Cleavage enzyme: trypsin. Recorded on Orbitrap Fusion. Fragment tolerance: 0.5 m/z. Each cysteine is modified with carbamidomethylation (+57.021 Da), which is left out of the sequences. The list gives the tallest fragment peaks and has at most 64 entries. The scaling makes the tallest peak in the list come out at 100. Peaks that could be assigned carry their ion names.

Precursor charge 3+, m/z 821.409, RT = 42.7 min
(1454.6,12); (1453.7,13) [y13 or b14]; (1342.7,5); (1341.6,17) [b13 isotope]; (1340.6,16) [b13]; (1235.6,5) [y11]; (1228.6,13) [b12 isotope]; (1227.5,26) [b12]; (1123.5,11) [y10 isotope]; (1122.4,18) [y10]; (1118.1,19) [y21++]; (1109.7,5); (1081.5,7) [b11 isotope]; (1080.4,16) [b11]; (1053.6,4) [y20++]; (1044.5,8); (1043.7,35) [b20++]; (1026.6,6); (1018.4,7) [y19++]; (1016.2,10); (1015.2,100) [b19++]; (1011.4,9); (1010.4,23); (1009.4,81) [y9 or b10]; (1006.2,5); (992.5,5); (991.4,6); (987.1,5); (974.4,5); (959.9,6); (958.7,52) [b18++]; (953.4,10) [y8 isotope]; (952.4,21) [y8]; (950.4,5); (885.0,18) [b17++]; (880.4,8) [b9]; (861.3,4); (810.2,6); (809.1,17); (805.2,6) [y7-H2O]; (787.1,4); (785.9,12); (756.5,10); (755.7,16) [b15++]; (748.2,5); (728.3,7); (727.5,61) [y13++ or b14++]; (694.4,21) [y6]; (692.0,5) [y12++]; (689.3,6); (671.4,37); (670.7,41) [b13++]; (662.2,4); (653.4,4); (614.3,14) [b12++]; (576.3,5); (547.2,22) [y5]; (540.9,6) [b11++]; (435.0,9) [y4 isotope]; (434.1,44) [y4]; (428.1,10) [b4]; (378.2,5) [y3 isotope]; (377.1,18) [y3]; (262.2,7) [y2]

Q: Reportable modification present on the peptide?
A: Modifications to report: none.

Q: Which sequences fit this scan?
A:
#1 VQEAPNGLAEAFIIGEEFIGDDK	99%